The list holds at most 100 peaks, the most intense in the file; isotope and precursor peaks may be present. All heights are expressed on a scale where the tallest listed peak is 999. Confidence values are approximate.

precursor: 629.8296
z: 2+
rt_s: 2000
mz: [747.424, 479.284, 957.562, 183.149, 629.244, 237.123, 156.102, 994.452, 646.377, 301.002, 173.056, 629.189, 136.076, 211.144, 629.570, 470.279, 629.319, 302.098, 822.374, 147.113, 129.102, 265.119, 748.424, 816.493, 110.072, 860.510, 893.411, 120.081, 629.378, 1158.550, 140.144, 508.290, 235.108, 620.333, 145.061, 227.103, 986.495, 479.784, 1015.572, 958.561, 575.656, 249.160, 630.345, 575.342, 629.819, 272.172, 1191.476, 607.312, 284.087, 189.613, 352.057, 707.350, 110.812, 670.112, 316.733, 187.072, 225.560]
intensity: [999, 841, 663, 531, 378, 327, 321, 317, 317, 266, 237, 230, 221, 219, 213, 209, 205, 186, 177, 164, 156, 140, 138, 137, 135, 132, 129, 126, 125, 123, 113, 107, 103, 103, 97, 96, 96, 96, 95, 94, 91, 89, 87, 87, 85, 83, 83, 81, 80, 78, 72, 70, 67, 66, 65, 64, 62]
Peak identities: y6 747.424; y8^2 479.284; y8 957.562; internal-PI-CO 183.149; y5 646.377; b2 173.056; internal-PI 211.144; y8-H2O^2 470.279; b3 302.098; y1 147.113; y1-H2O 129.102; y6 iso1 748.424; y7 860.510; a2 145.061; internal-EP 227.103; y8^2 iso1 479.784; y8 iso1 958.561; y4 575.342; b3-H2O 284.087; internal-GE 187.072
Rank 1: DGEPITAEK[+72.0211]VK - 90%
Formula: C54H91N13O21
Error: -0.5 ppm
Intensity explained: 51%
Cleavages seen: 7 of 10
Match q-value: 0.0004
Neutral mass: 1257.645 Da

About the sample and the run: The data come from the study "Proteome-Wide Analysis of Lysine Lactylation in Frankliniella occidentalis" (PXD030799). Sampled organism(s): Frankliniella sp. BIOUG14947-G11. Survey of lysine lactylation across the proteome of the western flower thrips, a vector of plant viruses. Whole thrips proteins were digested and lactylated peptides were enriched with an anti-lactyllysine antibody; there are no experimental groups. Experimental condition: material: whole insect; extract: anti-lactyllysine immunoaffinity enrichment. The protease here was trypsin. Note that the data were acquired on Q Exactive HF with HCD fragmentation.